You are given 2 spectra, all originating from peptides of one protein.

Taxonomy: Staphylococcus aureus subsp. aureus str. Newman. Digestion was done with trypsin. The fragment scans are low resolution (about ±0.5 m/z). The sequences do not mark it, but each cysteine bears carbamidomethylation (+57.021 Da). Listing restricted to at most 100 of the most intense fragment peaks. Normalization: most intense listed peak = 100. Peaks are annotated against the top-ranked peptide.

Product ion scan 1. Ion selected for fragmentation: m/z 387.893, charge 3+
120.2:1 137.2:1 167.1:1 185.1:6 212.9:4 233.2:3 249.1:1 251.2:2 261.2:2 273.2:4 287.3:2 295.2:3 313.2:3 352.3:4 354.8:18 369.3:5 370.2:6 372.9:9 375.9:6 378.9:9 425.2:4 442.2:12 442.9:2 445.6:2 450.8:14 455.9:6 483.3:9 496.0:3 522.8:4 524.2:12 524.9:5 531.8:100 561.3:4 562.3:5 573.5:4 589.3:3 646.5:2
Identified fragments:
y8++ 531.8
y3 442.2
y7++ 483.3
y1 185.1
b5 573.5
y2 313.2
y4 589.3
b5++ 287.3
immonium F 120.2
Interpretation: VPR[Label:13C(6)15N(4)]PIFEQR[Label:13C(6)15N(4)]
Probability: 0.99
Also possible: n/a

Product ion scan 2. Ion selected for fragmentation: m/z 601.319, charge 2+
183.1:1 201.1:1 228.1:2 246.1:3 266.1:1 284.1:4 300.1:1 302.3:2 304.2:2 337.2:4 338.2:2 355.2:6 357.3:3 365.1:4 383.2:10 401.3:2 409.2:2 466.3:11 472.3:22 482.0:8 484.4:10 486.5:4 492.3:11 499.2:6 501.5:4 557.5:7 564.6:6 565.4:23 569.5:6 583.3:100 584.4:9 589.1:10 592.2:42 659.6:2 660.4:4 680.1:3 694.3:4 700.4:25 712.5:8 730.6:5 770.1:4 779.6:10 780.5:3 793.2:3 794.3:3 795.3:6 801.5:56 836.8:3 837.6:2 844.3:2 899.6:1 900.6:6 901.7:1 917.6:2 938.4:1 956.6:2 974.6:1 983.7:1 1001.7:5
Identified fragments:
b6-H2O 583.3
y7 801.5
p-H2O++ 592.2
y6 700.4
y4 472.3
y9-H2O++ 492.3
b4-H2O 383.2
b5-H2O 484.4
b6-H2O M+1 584.4
b7-H2O 712.5
y8 900.6
y9 1001.7
y9++ 501.5
b3-H2O 284.1
y2 246.1
y3-H2O 357.3
b4 401.3
b2 201.1
b2-H2O 183.1
y8 M+1 901.7
Interpretation: EATVTVEPEVK
Probability: 0.99
Also possible: n/a

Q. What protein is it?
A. Trigger factor (tig, A6QHK9).

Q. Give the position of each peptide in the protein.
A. VPRPIFEQR (49-57), EATVTVEPEVK (107-117).

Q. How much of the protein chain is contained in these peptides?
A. 5% of the protein: 20 of 433 residues.